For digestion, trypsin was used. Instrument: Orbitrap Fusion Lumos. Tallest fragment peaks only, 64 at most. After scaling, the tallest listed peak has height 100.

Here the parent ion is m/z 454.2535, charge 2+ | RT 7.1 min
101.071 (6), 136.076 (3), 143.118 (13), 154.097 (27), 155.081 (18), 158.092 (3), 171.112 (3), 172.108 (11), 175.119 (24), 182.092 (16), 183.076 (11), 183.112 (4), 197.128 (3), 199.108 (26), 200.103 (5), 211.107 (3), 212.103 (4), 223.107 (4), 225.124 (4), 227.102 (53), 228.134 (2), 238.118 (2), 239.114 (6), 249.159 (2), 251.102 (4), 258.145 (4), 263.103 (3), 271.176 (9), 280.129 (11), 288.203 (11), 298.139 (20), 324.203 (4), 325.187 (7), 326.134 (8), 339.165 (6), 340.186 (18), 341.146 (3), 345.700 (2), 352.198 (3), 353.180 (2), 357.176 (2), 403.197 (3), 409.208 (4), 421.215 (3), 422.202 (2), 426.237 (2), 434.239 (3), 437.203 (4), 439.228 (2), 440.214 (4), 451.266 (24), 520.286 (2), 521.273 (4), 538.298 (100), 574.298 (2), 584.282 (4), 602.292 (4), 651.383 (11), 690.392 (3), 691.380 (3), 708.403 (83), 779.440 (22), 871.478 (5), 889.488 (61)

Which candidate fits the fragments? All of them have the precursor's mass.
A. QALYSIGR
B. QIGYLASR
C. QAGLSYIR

Chosen: C (QAGLSYIR). b and y ion matches: 4 for A, 2 for B and 8 for C.

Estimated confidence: 0.99
Peak annotations:
m/z 101.071: a1
m/z 136.076: imm(Y)
m/z 143.118: int. GL-28
m/z 158.092: y1-17
m/z 171.112: int. GL
m/z 172.108: a2
m/z 175.119: y1
m/z 182.092: b2-18
m/z 183.076: b2-17
m/z 200.103: b2
m/z 223.107: int. SY-28
m/z 239.114: b3-18
m/z 251.102: int. SY
m/z 258.145: int. GLS
m/z 271.176: y2-17
m/z 288.203: y2
m/z 345.700: y6-18(2+)
m/z 352.198: b4-18
m/z 353.180: b4-17
m/z 434.239: y3-17
m/z 439.228: b5-18
m/z 440.214: b5-17
m/z 451.266: y3
m/z 520.286: y4-18
m/z 521.273: y4-17
m/z 538.298: y4
m/z 602.292: b6-18
m/z 651.383: y5
m/z 690.392: y6-18
m/z 691.380: y6-17
m/z 708.403: y6
m/z 779.440: y7